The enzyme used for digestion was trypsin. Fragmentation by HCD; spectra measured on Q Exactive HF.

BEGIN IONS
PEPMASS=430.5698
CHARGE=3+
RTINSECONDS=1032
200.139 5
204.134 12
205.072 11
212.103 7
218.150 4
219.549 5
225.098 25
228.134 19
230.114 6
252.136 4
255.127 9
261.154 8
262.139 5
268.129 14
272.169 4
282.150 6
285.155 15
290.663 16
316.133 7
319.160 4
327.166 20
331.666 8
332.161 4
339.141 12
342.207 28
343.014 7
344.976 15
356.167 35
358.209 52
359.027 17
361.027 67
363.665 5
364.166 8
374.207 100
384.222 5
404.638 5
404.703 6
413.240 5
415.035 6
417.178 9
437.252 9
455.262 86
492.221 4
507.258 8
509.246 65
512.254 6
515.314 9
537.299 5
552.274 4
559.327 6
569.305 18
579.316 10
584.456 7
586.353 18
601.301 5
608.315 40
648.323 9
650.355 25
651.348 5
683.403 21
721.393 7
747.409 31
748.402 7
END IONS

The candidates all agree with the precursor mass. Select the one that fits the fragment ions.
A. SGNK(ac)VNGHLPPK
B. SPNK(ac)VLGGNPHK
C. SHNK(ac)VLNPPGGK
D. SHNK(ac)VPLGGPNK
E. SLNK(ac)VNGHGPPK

(C)

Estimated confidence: very high
Assigned peaks: 204.134 -> y2; 212.103 -> internal PGG; 225.098 -> b2; 228.134 -> y5^2; 252.136 -> internal PPG; 255.127 -> b4^2; 261.154 -> y3; 285.155 -> y6^2; 339.141 -> b3; 358.209 -> y4; 384.222 -> internal NK(ac)V; 455.262 -> y5; 492.221 -> b4-NH3; 509.246 -> b4; 552.274 -> y6-NH3; 569.305 -> y6; 608.315 -> b5; 721.393 -> b6